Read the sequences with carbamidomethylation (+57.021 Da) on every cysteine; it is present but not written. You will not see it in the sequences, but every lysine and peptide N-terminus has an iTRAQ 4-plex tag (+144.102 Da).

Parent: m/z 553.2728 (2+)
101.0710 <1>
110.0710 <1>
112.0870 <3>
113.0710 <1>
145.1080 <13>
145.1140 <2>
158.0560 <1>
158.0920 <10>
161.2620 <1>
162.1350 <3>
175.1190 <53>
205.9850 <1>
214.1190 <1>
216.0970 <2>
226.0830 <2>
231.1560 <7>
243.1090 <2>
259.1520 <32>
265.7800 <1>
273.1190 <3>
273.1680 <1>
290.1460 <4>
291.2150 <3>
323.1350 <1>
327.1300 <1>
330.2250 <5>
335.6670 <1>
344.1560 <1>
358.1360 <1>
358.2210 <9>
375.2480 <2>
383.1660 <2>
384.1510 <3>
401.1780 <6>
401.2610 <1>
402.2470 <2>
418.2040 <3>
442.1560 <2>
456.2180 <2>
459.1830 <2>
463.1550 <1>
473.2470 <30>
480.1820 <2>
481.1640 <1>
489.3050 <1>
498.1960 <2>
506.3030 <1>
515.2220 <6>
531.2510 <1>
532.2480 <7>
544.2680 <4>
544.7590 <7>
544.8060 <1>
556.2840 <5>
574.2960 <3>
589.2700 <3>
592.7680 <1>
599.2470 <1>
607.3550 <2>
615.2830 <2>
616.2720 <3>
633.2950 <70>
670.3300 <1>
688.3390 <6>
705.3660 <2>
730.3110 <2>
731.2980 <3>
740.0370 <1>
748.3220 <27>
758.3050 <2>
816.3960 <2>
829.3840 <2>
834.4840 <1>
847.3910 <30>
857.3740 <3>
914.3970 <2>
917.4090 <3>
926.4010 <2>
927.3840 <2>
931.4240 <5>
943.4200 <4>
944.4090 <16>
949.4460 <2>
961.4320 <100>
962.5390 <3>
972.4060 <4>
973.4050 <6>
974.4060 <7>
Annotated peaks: 175.1190 y1, 290.1460 y2, 418.2040 y3, 532.2480 y4, 633.2950 y5, 748.3220 y6, 847.3910 y7, 259.1520 b1, 358.2210 b2, 473.2470 b3, 574.2960 b4, 688.3390 b5, 816.3960 b6, 931.4240 b7, 158.0920 y1-NH3, 273.1190 y2-NH3, 401.1780 y3-NH3, 515.2220 y4-NH3, 615.2830 y5-H2O, 616.2720 y5-NH3, 730.3110 y6-H2O, 731.2980 y6-NH3, 829.3840 y7-H2O, 456.2180 b3-NH3, 556.2840 b4-H2O, 670.3300 b5-H2O, 914.3970 b7-NH3, 231.1560 a1, 330.2250 a2, 544.2680 parent-H2O++, 544.7590 parent-NH3++, 216.0970 int. TN, 243.1090 int. NQ, 344.1560 int. TNQ, 358.1360 int. NQD, 459.1830 int. DTNQ, 101.0710 imm(Q), 112.0870 imm(R-NH3), 145.1080 cleaved tag
What it could be:
1. NVDTNQDR: near certain, 99%
Calculated mass: 1104.5281 Da; Backbone bonds with an ion: 7 of 7; Source protein: Nucleobindin-1 (Nucb1, Q02819); Protein positions: 302-309; Protein's organism: Mus musculus; Precursor neutral mass: 1104.531 Da

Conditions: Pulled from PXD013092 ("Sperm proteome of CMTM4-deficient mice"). The material is from Mus musculus. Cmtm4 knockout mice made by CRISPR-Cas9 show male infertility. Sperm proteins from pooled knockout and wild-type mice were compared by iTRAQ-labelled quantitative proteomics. The sample: material: sperm; itraq mix: Cmtm4 knockout and wild type. Proteins were subjected to digestion with trypsin. The mass spectrometer was Q Exactive.